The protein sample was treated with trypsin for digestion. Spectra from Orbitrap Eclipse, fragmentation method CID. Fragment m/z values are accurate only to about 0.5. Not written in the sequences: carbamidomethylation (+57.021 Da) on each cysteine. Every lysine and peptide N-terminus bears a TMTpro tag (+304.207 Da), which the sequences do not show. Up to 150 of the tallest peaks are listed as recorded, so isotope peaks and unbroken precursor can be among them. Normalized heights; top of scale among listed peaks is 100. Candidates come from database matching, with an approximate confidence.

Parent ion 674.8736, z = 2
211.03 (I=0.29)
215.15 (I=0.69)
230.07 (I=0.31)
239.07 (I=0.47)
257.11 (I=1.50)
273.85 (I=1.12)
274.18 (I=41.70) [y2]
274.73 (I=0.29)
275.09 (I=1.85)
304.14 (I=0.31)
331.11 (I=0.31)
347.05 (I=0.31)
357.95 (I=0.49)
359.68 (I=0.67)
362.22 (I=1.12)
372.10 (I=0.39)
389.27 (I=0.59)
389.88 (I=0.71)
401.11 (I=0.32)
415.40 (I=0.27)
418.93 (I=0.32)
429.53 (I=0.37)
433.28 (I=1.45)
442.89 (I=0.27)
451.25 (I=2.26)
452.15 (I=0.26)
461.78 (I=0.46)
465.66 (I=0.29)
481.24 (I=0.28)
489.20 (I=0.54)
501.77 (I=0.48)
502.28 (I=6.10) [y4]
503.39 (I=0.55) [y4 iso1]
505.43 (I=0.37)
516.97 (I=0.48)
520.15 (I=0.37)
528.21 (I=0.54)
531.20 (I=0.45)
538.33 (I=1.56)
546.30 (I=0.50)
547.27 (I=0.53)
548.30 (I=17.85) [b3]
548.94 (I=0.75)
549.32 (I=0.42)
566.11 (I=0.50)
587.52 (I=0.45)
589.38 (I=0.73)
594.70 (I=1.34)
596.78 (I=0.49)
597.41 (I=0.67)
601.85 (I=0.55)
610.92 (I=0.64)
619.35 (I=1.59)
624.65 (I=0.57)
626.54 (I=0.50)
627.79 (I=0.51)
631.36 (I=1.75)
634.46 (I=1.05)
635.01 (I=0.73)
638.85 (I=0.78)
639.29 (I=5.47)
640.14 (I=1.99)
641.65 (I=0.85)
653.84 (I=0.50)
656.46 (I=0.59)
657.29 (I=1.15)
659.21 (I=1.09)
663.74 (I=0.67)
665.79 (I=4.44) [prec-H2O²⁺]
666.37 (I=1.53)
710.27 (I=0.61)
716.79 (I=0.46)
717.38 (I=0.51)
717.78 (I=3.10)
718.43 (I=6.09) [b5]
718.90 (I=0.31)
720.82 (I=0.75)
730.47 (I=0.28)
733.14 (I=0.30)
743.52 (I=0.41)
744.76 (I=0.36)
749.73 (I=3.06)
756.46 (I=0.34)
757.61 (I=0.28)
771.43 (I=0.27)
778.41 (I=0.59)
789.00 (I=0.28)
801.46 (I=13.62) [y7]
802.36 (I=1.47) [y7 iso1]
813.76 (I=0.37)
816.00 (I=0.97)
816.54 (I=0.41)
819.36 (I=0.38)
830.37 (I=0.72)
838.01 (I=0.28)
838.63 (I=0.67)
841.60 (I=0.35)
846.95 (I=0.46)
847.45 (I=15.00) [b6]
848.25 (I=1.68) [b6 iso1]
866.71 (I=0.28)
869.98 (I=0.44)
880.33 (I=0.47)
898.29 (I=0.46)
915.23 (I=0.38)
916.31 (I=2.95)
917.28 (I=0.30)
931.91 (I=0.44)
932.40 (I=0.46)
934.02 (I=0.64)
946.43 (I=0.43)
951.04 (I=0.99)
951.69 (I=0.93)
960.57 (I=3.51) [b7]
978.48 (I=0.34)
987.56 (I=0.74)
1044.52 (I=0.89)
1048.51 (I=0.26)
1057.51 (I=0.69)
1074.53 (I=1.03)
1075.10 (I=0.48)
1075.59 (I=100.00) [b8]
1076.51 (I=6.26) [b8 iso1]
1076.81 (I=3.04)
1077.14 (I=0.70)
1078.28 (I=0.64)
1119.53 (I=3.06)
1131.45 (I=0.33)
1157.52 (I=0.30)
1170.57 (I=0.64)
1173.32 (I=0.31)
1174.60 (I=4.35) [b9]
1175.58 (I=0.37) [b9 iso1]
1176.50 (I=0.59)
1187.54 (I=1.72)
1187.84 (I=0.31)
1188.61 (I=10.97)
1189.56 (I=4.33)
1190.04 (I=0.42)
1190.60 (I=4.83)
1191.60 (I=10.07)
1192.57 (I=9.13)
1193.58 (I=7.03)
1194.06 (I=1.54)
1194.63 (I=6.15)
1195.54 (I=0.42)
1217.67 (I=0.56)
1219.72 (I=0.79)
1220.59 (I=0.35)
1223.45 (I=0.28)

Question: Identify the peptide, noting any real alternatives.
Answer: GADAVEIDVR, very strong

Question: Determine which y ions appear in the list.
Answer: y2, y4 and y7.

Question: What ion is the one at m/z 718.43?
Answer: Peak m/z 718.43 -> b5: the first 5 residues (GADAV), charge 1+.

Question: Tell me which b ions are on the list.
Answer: b3, b5, b6, b7, b8 and b9.